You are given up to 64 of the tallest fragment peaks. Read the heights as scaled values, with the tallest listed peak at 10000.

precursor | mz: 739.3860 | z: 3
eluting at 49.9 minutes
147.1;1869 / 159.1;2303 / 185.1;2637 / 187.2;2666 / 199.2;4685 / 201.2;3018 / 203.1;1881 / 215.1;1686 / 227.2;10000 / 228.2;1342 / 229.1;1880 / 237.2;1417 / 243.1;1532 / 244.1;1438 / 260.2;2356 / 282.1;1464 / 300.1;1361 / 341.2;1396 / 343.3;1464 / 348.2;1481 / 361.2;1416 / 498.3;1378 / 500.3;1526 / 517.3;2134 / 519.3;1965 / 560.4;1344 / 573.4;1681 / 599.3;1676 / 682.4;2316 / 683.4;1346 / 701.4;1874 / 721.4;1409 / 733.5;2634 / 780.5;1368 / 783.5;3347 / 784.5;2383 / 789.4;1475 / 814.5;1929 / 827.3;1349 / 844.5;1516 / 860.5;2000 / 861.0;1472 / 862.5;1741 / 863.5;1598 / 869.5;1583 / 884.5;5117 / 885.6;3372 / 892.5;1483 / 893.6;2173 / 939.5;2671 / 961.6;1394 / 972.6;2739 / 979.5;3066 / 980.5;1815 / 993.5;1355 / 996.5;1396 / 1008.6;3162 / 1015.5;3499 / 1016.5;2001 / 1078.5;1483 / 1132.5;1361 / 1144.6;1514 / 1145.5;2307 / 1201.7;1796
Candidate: ILIPTTFGTGAEMTTYC(cam)VLK
Estimated probability: 99%
Modified residues: carbamidomethylation on C17 | Molecular formula: C100H162N22O30S2 | Monoisotopic mass: 2215.1269 Da | Error: +4.2 ppm | Explained intensity: 37% | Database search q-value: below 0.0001 | Protein's organism: Nitrosopumilus maritimus | Residues whose order the peaks leave open: I3-T6, F7-A11, C17-V18
Ion assignments: 147.1 y1; 199.2 a2; 227.2 b2; 260.2 y2; 341.2 y3-18; 519.3 y4; 682.4 y5; 683.4 y5 iso1; 733.5 p-18^3+; 783.5 y6; 789.4 y14^2+; 884.5 y7; 885.6 y7 iso1; 1015.5 y8; 1016.5 y8 iso1; 1144.6 y9; 1201.7 b12

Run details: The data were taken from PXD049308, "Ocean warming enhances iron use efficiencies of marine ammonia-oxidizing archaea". The biological material was derived from Nitrosopumilus maritimus SCM1. Sample details: strain: SCM1; material: whole cells; medium: trace metal clean medium with 1 mM ammonia. Digestion of the proteins employed trypsin. Source instrument: Orbitrap Fusion. The fragment scans are low resolution (about ±0.5 m/z).